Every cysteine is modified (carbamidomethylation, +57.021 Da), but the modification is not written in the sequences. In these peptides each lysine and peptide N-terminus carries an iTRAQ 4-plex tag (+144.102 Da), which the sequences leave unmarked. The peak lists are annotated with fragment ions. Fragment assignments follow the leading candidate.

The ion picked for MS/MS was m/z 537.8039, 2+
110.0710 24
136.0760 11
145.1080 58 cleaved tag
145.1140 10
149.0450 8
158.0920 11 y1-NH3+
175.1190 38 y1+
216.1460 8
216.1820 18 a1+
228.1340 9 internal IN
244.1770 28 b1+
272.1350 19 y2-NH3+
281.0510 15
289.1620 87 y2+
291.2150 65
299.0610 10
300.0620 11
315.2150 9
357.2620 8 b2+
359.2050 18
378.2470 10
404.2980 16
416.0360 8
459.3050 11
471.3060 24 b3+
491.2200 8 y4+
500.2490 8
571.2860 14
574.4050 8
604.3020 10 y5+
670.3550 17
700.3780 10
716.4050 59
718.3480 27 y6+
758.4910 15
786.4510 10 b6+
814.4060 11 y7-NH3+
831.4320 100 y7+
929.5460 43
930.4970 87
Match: VINLSDNR
Probability correct: 90%
Also possible: VLNLSDNR 5%
Modifications: only the fixed ones; Monoisotopic mass: 1073.5951 Da; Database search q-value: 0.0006

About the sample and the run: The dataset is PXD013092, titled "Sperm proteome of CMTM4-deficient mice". Sample species: Mus musculus. Sample details: material: sperm; itraq mix: Cmtm4 knockout and wild type. The peptides result from digestion with trypsin. The mass spectrometer was Q Exactive.